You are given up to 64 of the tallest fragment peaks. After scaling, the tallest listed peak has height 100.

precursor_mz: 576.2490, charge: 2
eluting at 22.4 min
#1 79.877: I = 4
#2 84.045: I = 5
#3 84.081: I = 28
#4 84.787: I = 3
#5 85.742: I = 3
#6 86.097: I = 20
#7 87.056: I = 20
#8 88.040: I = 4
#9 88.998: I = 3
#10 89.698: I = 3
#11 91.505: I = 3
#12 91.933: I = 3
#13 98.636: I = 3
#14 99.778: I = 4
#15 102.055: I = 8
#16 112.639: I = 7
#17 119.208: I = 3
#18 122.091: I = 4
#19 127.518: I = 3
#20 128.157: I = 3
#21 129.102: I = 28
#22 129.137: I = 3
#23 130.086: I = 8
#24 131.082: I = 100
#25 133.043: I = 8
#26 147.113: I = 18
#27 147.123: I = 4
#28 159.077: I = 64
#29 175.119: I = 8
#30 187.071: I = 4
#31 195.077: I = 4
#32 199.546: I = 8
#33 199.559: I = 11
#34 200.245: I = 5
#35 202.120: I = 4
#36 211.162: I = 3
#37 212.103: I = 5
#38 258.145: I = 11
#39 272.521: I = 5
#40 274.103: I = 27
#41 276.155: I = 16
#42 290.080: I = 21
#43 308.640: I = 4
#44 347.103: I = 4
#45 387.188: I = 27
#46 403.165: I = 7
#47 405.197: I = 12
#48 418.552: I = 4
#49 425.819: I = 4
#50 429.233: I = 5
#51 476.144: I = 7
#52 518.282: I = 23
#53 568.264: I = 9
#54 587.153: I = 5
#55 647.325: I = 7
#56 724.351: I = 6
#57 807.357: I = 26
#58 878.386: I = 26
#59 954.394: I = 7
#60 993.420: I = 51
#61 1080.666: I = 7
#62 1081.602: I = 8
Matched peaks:
147.11 y(1)
276.16 y(2)
405.20 y(3)
518.28 y(4)
647.33 y(5)
807.36 y(6)
878.39 y(7)
993.42 y(8)
159.08 b(2)
274.10 b(3)
129.10 y(1)-H2O
130.09 y(1)-NH3
258.15 y(2)-H2O
387.19 y(3)-H2O
131.08 a(2)
187.07 int. AD
290.08 int. C(+57.02)E
347.10 int. DAC(+57.02)
403.17 int. C(+57.02)EI
476.14 int. DAC(+57.02)E
84.05 immonium E-H2O
84.08 immonium K-NH3
86.10 immonium L/I
88.04 immonium D
102.06 immonium E
133.04 immonium C(cam)
Suggested sequence: SADAC(+57.02)EIEEK (99%)
Mass error: +1.9 ppm; Order not shown by the fragments: S1-A2

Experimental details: The analysed material came from Schistosoma mansoni. The sample: material: esophageal fragment; time: adult, 45 days after mouse infection. Digested with trypsin.